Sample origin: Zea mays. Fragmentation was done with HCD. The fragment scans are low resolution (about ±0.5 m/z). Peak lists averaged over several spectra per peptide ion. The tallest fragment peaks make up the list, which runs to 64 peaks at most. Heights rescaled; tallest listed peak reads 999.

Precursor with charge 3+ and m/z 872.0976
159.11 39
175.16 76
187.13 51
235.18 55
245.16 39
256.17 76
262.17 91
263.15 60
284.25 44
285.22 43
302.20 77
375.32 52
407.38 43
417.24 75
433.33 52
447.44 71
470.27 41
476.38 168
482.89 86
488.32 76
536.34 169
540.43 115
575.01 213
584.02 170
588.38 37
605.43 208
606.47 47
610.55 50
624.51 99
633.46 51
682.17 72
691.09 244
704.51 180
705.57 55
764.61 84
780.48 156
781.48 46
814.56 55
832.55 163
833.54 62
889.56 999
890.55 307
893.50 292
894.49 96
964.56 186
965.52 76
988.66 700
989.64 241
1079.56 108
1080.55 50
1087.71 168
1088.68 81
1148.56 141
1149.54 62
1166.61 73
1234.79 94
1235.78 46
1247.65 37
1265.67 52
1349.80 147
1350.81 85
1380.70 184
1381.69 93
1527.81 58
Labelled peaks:
175.16	y1 +R
262.17	y2 +S
375.32	y3 +L
476.38	y4 +T
605.43	y5 +E
704.51	y6 +V
832.55	y7 +Q
889.56	y8 +G
988.66	y9 +V
1087.71	y10 +V
1234.79	y11 +F
1349.80	y12 +D
407.38	b4
536.34	b5 +E
780.48	b7 +PF
893.50	b8 +I
447.44	b8++
964.56	b9 +A
482.89	b9++
1079.56	b10 +D
540.43	b10++
1166.61	b11 +S
584.02	b11++
1265.67	b12 +V
1380.70	b13 +D
691.09	b13++
1527.81	b14 +F
764.61	b14++
245.16	y2-NH3
588.38	y5-NH3
1148.56	b11-H2O
1247.65	b12-H2O
624.51	b12-H2O++
606.47	y5 M+1
705.57	y6 M+1
781.48	b7 M+1
833.54	y7 M+1
890.55	y8 M+1
894.49	b8 M+1
965.52	b9 M+1
989.64	y9 M+1
1080.55	b10 M+1
1088.68	y10 M+1
1149.54	b11-H2O M+1
1235.78	y11 M+1
1350.81	y12 M+1
1381.69	b13 M+1
Top hit: DGPHEPFIADSVDFVVGQVETLSR (99%)
Mods: none
Calculated mass: 2613.2711 Da
Matched intensity: 86%
Residues the ladder does not order: D1-H4, P6-F7